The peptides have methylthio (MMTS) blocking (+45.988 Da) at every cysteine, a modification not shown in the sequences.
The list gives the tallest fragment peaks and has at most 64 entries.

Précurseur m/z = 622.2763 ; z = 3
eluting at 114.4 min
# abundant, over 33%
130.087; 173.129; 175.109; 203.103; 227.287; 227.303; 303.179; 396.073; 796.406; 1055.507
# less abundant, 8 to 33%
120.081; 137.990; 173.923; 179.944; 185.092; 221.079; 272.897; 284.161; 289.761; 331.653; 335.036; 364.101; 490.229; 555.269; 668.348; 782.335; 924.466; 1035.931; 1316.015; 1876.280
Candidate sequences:
  TTVCDMIMQQLHDQR 99%
PTMs: only the fixed ones; Elemental formula: C74H125N23O25S4; Calculated monoisotopic mass: 1863.8100 Da; Precursor error: -1.6 ppm; Share of listed intensity explained: 46%; Cleavages seen: 8 of 14; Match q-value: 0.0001; Measured neutral mass: 1863.807 Da
Ions assigned: 175.109 = a2; 185.092 = b2-18; 203.103 = b2; 284.161 = b3-18; 303.179 = y2; 364.101 = int VCD; 396.073 = int CDM; 555.269 = y4; 668.348 = y5; 782.335 = y12^2+; 796.406 = y6; 924.466 = y7; 1055.507 = y8

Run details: The sample was taken from Arabidopsis thaliana. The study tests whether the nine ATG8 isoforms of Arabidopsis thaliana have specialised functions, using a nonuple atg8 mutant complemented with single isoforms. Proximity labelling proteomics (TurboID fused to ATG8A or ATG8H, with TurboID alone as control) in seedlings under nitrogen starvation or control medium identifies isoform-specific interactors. Conditions of this sample: strain: Col-0; material: seedlings, 7-day-old; extract: streptavidin pull-down of biotinylated proteins, on-bead trypsin digest. Enzyme used for proteolysis: trypsin. Mass spectrometer Orbitrap Exploris 480, fragmentation HCD.